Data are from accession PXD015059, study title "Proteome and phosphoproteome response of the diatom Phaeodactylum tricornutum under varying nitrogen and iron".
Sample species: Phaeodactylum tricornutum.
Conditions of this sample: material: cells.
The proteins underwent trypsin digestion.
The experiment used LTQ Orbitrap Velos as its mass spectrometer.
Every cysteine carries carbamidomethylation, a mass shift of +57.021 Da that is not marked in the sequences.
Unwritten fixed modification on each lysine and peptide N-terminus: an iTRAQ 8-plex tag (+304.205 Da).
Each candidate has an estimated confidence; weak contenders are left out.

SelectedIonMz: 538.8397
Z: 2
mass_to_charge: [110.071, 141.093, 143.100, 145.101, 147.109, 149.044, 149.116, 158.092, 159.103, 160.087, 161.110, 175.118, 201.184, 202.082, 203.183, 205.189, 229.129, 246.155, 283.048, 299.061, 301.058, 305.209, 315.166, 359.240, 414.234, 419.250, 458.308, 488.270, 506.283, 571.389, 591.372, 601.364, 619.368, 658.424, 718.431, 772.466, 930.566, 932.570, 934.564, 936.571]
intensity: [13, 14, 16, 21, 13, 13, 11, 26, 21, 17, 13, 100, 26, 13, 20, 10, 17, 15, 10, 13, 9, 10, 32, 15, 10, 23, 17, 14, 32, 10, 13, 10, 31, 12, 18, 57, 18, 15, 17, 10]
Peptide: NSIVIAR
Chance of being right: 0.99
Mods: only the fixed ones
Formula: C40[13C]7H85N14[15N]O13
Error: -0.7 ppm
Bonds covered: 6 of 6
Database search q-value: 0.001
Measured neutral mass: 1075.665 Da
Labelled peaks: 175.12: y1 +R, 246.16: y2 +A, 359.24: y3 +I, 458.31: y4 +V, 571.39: y5 +I, 658.42: y6 +S, 419.25: b1 +N, 506.28: b2 +S, 619.37: b3 +I, 718.43: b4 +V, 158.09: y1-NH3, 229.13: y2-NH3, 488.27: b2-H2O, 601.36: b3-H2O, 591.37: a3, 305.21: tag ion